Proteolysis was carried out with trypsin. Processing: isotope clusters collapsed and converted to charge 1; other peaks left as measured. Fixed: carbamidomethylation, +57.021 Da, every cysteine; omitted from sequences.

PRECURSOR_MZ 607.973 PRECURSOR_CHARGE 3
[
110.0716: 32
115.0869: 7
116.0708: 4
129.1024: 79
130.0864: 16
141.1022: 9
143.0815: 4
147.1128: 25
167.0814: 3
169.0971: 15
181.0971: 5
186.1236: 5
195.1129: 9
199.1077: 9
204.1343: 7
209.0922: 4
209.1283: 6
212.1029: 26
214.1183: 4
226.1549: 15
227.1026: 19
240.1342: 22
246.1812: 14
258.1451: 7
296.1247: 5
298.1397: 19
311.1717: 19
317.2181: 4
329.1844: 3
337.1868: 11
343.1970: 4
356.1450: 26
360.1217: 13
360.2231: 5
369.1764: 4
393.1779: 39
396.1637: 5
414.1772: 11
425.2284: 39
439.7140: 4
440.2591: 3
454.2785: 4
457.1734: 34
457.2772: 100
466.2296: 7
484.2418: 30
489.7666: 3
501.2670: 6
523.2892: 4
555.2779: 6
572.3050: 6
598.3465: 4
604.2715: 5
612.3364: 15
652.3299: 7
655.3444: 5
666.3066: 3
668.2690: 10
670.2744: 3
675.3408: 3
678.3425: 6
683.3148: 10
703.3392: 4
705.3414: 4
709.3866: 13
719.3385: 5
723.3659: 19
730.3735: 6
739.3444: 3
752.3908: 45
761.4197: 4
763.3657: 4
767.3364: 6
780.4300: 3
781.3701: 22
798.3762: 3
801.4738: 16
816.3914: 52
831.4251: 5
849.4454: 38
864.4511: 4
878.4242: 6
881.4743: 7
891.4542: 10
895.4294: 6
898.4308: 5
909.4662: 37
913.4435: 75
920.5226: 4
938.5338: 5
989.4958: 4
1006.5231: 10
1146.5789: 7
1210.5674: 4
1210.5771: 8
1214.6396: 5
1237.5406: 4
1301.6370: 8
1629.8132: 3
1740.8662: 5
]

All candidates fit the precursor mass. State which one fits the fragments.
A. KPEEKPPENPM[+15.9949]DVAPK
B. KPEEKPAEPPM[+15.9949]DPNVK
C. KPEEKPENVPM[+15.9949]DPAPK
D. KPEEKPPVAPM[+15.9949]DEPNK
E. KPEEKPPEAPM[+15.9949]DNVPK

Option B.

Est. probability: 99%
Annotation: 129.1024 -> y1-18 | 130.0864 -> y1-17 | 147.1128 -> y1 | 169.0971 -> b3-18^2+ | 209.1283 -> b2-17 | 226.1549 -> b2 | 246.1812 -> y2 | 298.1397 -> internal PAE | 311.1717 -> internal PNV | 337.1868 -> b3-18 | 343.1970 -> y3-17 | 356.1450 -> internal PEE | 360.1217 -> internal PM[+15.9949]D | 360.2231 -> y3 | 457.1734 -> internal PPM[+15.9949]D | 457.2772 -> y4 | 466.2296 -> b4-18 | 484.2418 -> b4 | 555.2779 -> y5-17 | 572.3050 -> y5 | 612.3364 -> b5 | 652.3299 -> internal PEEKPA | 655.3444 -> y6-64 | 668.2690 -> internal PPM[+15.9949]DPN | 683.3148 -> b12^2+ | 709.3866 -> b6 | 719.3385 -> y6 | 752.3908 -> y7-64 | 780.4300 -> b7 | 798.3762 -> y7-18 | 816.3914 -> y7 | 849.4454 -> y8-64 | 881.4743 -> a8 | 891.4542 -> b8-18 | 895.4294 -> y8-18 | 909.4662 -> b8 | 913.4435 -> y8 | 989.4958 -> b9-17 | 1006.5231 -> b9 | 1146.5789 -> y11-64 | 1210.5771 -> y11 | 1301.6370 -> b12-64 | 1629.8132 -> y15-64